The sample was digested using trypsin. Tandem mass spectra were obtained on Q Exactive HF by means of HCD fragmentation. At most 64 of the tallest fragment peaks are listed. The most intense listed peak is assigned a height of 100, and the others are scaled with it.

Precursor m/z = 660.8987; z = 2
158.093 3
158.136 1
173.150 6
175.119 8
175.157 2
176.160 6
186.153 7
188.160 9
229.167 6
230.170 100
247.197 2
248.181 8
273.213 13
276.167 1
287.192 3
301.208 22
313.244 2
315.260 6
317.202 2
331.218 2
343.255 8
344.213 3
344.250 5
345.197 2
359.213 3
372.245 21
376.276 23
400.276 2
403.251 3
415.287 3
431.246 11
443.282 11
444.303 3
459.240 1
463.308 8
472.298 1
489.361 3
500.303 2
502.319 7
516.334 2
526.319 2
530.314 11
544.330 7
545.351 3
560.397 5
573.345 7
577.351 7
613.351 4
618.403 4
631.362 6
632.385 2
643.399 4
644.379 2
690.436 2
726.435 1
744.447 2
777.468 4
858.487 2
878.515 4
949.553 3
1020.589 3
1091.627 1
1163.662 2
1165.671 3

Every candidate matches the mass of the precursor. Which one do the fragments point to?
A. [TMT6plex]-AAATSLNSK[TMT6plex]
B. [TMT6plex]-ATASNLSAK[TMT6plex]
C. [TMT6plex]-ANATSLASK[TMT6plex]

Result: A, [TMT6plex]-AAATSLNSK[TMT6plex]. b and y ions matched: 15 for A, 3 for B and 5 for C.

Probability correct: 99%
Labelled peaks:
- y1 +K[TMT6plex], 376.276
- y2 +S, 463.308
- y3 +N, 577.351
- y4 +L, 690.436
- y5 +S, 777.468
- y6 +T, 878.515
- y7 +A, 949.553
- y8 +A, 1020.589
- b1 +[TMT6plex]-A, 301.208
- b2 +A, 372.245
- b3 +A, 443.282
- b4 +T, 544.330
- b5 +S, 631.362
- b6 +L, 744.447
- b7 +N, 858.487
- y6-NH3^2+, 431.246
- b4-H2O, 526.319
- b5-H2O, 613.351
- b6-H2O, 726.435
- a1, 273.213
- a2, 344.250
- a3, 415.287
- a4, 516.334
- cleaved tag, 230.170